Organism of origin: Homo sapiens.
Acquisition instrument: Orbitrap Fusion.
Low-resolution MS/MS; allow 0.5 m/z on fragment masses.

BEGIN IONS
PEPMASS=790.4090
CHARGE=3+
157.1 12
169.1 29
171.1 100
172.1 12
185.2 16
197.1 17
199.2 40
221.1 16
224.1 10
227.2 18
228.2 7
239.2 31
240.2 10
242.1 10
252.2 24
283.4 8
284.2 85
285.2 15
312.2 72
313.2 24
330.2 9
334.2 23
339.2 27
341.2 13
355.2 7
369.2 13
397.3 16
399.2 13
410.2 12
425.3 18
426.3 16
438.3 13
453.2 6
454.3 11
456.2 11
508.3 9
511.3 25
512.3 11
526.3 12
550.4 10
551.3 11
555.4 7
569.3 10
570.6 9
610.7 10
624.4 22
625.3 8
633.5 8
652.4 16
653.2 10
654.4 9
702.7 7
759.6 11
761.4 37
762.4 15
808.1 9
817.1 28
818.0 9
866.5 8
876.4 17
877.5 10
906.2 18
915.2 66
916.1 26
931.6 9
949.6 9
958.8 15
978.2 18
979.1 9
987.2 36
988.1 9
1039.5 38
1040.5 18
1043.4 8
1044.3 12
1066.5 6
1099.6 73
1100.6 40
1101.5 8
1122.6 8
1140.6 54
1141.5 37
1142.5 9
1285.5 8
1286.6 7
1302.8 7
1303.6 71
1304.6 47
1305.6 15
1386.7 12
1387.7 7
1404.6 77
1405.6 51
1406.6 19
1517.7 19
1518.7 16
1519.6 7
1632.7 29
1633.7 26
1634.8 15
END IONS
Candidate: VALIGSPVDLTYTYDHLGDSPK[+8.0142] (firm, 99%)
Theoretical neutral mass: 2368.2042 Da | Mass error: +0.4 ppm | Cleavages seen: 17 of 21 | Protein: NADH-ubiquinone oxidoreductase 75 kDa subunit, mitochondrial (NDUFS1, P28331) | Species: Homo sapiens | Residues whose order the peaks leave open: V1-A2, G5-S6, G18-D19, P21-K22
Identified fragments: 252.2 [y_2]; 339.2 [y_3]; 511.3 [y_5]; 624.4 [y_6]; 761.4 [y_7]; 876.4 [y_8]; 1039.5 [y_9]; 1140.6 [y_10]; 1303.6 [y_11]; 652.4 [y_11++]; 1404.6 [y_12]; 702.7 [y_12++]; 1517.7 [y_13]; 759.6 [y_13++]; 1632.7 [y_14]; 817.1 [y_14++]; 866.5 [y_15++]; 915.2 [y_16++]; 987.2 [y_18++]; 1043.4 [y_19++]; 171.1 [b_2]; 284.2 [b_3]; 397.3 [b_4]; 199.2 [b_4++]; 1066.5 [b_11]; 1122.6 [y_10-H2O]; 1285.5 [y_11-H2O]; 1386.7 [y_12-H2O]; 454.3 [b_5 or y_4]; 949.6 [b_18-H2O++ or y_17-H2O++]; 958.8 [b_18++ or y_17++]; 512.3 [y_5 M+1]; 625.3 [y_6 M+1]; 762.4 [y_7 M+1]; 877.5 [y_8 M+1]; 1040.5 [y_9 M+1]; 1141.5 [y_10 M+1]; 1304.6 [y_11 M+1]; 1387.7 [y_12-H2O M+1]; 1405.6 [y_12 M+1]; 1518.7 [y_13 M+1]; 1633.7 [y_14 M+1]